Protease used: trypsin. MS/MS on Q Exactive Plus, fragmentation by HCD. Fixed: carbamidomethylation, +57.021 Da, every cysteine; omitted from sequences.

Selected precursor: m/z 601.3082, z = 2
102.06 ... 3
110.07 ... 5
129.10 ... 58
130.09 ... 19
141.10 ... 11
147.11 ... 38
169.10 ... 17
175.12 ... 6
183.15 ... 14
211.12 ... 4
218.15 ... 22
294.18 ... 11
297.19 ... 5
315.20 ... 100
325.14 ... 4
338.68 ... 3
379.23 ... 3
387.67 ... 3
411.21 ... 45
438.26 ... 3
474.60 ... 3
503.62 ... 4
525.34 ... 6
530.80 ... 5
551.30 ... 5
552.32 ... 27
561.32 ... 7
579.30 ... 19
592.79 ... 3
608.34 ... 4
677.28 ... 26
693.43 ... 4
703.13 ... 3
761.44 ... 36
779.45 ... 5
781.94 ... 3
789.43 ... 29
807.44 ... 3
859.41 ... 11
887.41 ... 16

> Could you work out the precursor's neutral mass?
M = (m/z − 1.00728) × 2 = 1200.602 Da.

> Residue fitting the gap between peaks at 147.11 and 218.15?
The peaks are 71.04 apart, matching alanine (A) with residue mass 71.04.

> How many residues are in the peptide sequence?
Its length is 12 residues.

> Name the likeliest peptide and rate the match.
* ARGGS[+79.9663]PAPLPAK - 0.99

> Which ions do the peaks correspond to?
y1-H2O (129.10) | y1-NH3 (130.09) | PA-CO internal (141.10) | y1 (147.11) | PA internal (169.10) | b2-NH3 (211.12) | y2 (218.15) | y3-H2O (297.19) | y3 (315.20) | b8-H3PO4^2+ (338.68) | PAPL internal (379.23) | b8^2+ (387.67) | b5-H3PO4 (411.21) | y5 (525.34) | p-H3PO4^2+ (552.32) | b7-H3PO4 (579.30) | p-NH3^2+ (592.79) | b7 (677.28) | y7 (693.43) | b9-H3PO4 (789.43) | b9 (887.41)

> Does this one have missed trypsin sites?
Uncut after R2; total 1.

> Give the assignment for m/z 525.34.
Peak at m/z 525.34, assigned y5: the last 5 residues (PLPAK), charge 1+.

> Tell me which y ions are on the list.
y1, y2, y3, y5 and y7.

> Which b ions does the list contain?
b7, b8 and b9.